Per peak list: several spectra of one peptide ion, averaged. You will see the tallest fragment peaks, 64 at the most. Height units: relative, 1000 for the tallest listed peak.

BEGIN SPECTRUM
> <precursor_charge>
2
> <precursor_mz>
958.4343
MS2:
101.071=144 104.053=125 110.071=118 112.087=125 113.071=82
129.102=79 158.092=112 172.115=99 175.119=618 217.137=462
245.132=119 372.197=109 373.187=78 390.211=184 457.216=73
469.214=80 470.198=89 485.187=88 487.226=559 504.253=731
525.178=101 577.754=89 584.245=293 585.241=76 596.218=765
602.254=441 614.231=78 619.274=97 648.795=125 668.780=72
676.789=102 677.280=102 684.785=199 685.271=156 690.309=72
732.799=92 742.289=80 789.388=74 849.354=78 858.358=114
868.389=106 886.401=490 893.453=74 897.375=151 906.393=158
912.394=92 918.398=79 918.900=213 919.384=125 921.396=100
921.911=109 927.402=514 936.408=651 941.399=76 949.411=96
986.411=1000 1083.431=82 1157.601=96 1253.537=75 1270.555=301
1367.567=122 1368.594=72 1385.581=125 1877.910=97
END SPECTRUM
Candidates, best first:
* MIQEQTM[Oxidation]LNVADNSGAR + a sodium ion in place of a proton (+21.982 Da) (site open) [99%]
Protein's organism: Escherichia coli
What each peak is:
101.071 immonium Q
104.053 immonium M
112.087 immonium R-NH3
158.092 y1-NH3
175.119 y1
217.137 a2
245.132 b2
372.197 y4-H2O
373.187 b3
390.211 y4
487.226 y5-NH3
504.253 y5
602.254 y6-NH3
619.274 y6
690.309 y7
789.388 y8
886.401 y9-NH3
949.411 parent-H2O 2+

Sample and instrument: The analysed material came from Escherichia coli. Fragmentation method: HCD.